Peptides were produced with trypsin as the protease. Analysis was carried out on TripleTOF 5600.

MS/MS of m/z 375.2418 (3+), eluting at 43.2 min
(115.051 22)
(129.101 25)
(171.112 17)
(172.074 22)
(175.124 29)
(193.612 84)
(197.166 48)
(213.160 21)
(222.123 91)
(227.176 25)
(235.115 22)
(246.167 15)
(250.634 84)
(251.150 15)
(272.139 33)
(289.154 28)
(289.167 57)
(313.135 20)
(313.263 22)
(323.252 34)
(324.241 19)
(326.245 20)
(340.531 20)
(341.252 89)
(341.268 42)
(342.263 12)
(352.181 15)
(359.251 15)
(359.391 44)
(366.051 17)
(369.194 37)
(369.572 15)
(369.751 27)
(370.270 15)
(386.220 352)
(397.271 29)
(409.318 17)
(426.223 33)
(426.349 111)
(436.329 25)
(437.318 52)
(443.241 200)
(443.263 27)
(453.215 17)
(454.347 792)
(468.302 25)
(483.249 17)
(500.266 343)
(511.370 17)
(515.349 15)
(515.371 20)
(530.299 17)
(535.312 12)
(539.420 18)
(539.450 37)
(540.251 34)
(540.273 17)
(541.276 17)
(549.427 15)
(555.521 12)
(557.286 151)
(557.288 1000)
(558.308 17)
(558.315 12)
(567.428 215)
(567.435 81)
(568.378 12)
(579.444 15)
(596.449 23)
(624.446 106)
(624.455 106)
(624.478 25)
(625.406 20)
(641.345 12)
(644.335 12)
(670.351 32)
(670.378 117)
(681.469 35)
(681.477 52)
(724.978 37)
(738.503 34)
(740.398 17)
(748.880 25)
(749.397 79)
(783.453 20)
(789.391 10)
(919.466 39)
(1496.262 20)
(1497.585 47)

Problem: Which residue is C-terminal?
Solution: Arginine, written R.

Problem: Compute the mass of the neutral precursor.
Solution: With 1.00728 as the proton mass, (m/z − 1.00728) × 3 = 1122.704 Da.

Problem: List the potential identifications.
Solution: KVLILGGGPNR (very strong, 99%)

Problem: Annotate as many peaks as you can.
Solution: 115.051 GG internal, 172.074 GGG internal, 175.124 y1+, 193.612 y3++, 213.160 VL internal, 222.123 y4++, 227.176 LI internal, 250.634 y5++, 272.139 y2-NH3+, 289.167 y2+, 313.263 a3+, 323.252 b3-H2O+, 326.245 VLI internal, 341.252 b3+, 369.194 y3-NH3+, 369.751 b8++, 386.220 y3+, 426.349 a4+, 436.329 b4-H2O+, 437.318 b4-NH3+, 443.241 y4+, 454.347 b4+, 500.266 y5+, 540.251 y6-NH3+, 549.427 b5-H2O+, 557.286 y6+, 567.428 b5+, 624.446 b6+, 670.378 y7+, 681.469 b7+, 738.503 b8+, 783.453 y8+

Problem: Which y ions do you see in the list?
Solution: y1, y2, y3, y4, y5, y6, y7 and y8.

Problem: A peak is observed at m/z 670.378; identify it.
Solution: m/z 670.378: y7+, the last 7 residues (LGGGPNR), charge 1+.

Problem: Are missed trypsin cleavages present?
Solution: 1 skipped, after K1.

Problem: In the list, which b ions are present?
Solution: b3, b4, b5, b6, b7 and b8.